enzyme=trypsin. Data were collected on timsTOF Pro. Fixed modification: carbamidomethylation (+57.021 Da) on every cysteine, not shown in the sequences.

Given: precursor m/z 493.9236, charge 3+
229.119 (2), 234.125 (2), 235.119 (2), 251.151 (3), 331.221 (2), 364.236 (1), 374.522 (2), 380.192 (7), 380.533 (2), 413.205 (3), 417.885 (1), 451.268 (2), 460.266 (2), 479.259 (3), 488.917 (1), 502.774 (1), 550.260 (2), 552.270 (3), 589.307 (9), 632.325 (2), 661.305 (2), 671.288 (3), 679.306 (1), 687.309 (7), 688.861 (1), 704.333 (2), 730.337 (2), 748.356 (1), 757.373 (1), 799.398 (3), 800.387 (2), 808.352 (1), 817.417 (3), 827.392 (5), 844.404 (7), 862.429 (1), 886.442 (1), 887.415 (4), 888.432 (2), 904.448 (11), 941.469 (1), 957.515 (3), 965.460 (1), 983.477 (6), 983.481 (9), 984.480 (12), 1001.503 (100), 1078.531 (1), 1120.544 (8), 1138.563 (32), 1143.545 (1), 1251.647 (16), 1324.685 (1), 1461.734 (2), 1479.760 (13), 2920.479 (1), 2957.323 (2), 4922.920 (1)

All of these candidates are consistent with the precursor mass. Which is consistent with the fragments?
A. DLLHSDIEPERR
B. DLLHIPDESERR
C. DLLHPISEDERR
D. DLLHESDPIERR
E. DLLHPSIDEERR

The answer is E.

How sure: 0.99
Assigned peaks:
* 229.119 = b2
* 235.119 = int. HP
* 251.151 = int. LH
* 331.221 = y2
* 364.236 = int. LLH
* 380.192 = y9^3
* 413.205 = int. PSID
* 417.885 = y10^3
* 451.268 = a4
* 460.266 = y3
* 479.259 = b4
* 589.307 = y4
* 671.288 = int. PSIDEE
* 687.309 = y5-NH3
* 704.333 = y5
* 800.387 = y6-NH3
* 817.417 = y6
* 886.442 = y7-H2O
* 887.415 = y7-NH3
* 904.448 = y7
* 984.480 = y8-NH3
* 1001.503 = y8
* 1120.544 = y9-H2O
* 1138.563 = y9
* 1251.647 = y10
* 1479.760 = p